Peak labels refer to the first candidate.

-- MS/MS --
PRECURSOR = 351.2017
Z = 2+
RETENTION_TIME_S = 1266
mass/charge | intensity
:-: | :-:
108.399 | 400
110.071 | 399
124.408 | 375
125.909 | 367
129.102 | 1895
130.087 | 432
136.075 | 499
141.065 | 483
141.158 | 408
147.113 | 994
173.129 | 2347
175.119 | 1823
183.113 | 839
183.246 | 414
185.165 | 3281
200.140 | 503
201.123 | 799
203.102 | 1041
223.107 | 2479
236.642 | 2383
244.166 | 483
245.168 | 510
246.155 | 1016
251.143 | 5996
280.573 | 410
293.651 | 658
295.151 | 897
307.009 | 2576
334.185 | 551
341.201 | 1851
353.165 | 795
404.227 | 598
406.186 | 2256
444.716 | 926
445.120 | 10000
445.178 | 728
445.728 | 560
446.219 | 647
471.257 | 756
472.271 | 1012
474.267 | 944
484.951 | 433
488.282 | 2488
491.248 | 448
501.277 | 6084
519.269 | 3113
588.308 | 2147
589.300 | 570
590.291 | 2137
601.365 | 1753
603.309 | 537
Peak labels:
173.129,a2
175.119,y1
183.113,b2-H2O
201.123,b2
246.155,y2
251.143,y5^2
501.277,y5
588.308,y6
Best candidate: LSTPGAR (low, 45%); VTPASAR (very low, 15%)
More than one peptide fits the precursor and some of the fragments.

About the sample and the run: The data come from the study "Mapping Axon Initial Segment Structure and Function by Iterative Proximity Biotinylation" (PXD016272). Organism: Rattus norvegicus. Experimental condition: strain: Sprague-Dawley; material: primary hippocampal neurons; extract: streptavidin pull-down of biotinylated proteins. The enzyme used for digestion was trypsin. For these spectra the fragmentation method was HCD.